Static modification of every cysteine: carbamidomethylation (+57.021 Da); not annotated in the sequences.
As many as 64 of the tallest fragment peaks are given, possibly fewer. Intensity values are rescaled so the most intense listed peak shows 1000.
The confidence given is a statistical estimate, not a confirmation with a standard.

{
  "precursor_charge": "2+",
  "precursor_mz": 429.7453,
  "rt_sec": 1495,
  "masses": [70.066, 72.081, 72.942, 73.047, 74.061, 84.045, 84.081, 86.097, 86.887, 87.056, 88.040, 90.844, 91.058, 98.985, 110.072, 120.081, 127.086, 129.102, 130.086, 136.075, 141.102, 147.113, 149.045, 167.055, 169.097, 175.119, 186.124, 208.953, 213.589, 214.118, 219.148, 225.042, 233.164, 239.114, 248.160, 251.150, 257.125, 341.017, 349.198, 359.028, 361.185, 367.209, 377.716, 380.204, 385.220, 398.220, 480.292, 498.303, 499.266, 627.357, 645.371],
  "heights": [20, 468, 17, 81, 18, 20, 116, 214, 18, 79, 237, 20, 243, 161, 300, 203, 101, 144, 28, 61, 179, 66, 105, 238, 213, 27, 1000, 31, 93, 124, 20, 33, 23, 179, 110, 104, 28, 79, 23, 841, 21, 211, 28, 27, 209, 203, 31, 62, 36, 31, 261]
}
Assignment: NVFIHTK
Match confidence: high, 99%
Other possibilities: none found
Molecular formula: C40H63N11O10; Bonds covered: 5 of 6; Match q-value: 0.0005; Taxon: Dreissena polymorpha; Precursor neutral mass: 857.476 Da; Residues the ladder does not order: N1-V2
Peaks accounted for:
72.081	immonium V
74.061	immonium T
84.081	immonium K-NH3
86.097	immonium L/I
87.056	a1
110.072	immonium H
120.081	immonium F
129.102	y1-H2O
130.086	y1-NH3
147.113	y1
186.124	a2
214.118	b2
239.114	int HT
248.160	y2
251.150	int IH
361.185	b3
367.209	y3-H2O
385.220	y3
398.220	int FIH
480.292	y4-H2O
498.303	y4
499.266	int FIHT
627.357	y5-H2O
645.371	y5

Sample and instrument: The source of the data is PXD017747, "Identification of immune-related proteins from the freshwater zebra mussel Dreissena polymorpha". This sample is of Dreissena polymorpha origin. The proteins were cleaved with trypsin. Spectrometer: Q Exactive HF.